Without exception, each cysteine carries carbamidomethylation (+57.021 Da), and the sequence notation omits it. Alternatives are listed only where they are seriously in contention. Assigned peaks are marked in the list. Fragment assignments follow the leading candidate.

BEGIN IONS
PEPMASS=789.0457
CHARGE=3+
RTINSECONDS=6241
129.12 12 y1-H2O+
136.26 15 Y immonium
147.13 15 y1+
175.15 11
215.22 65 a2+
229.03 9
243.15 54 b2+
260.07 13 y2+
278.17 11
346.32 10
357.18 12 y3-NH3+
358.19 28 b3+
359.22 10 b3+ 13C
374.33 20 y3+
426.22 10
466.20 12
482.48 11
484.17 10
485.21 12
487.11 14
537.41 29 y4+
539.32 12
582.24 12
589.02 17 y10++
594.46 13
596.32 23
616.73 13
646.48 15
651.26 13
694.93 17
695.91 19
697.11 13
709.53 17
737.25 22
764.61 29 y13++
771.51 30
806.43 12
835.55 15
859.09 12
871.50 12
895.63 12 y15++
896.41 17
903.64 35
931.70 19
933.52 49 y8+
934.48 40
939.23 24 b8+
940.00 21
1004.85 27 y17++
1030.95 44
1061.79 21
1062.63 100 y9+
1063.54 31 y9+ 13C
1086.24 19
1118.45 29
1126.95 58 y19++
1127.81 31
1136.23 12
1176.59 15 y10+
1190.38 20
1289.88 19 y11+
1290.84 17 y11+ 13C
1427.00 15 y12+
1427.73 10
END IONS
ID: IEDM[Oxidation]AMMTHLNEPSVLYNLK
Reliability: long shot
Lower-ranked matches: IEDMAMM[Oxidation]THLNEPSVLYNLK (long shot); IEDMAM[Oxidation]MTHLNEPSVLYNLK (long shot)

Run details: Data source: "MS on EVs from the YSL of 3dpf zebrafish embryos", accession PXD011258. Sample species: Danio rerio. Embryos dissociated with collagenase I; exosomes isolated from supernatant by ultracentrifugation; GFP-trap enrichment; nanoLC C18 100 min gradient on Orbitrap Fusion, HCD with ion trap MS2. Conditions of this sample: material: extracellular vesicles. enzyme=trypsin. MS2 spectra: HCD, acquired on LTQ Orbitrap. MS2 resolution: low (0.5 m/z tolerance).